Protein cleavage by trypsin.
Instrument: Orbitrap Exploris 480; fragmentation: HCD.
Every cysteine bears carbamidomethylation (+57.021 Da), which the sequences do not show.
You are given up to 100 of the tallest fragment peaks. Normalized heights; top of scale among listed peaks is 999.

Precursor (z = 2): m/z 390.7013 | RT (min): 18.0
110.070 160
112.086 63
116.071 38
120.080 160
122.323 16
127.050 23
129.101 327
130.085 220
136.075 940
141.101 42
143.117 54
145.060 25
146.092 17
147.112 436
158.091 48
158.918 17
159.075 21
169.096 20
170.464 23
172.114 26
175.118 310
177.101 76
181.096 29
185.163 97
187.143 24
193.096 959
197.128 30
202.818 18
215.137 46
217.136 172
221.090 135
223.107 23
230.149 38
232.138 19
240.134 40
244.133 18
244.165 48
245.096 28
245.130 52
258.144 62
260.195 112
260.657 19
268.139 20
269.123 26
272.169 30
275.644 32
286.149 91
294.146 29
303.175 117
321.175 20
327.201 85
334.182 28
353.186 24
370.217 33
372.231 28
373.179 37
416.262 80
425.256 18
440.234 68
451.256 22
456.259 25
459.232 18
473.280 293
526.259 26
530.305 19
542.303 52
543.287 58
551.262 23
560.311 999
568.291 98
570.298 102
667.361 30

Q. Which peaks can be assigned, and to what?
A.
175.118	y1 +R
303.175	y2 +Q
416.262	y3 +L
473.280	y4 +G
560.311	y5 +S
221.090	b2 +GY
158.091	y1-NH3
286.149	y2-NH3
542.303	y5-H2O
543.287	y5-NH3
353.186	y6-H2O²⁺
193.096	a2
127.050	internal-SG-H2O
145.060	internal-SG
240.134	internal-SGL-H2O
258.144	internal-SGL
112.086	immonium R-NH3
136.075	immonium Y

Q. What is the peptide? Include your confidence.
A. GYSGLQR
Estimated confidence: 99%
Next best: none

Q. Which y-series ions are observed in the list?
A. y1, y2, y3, y4 and y5.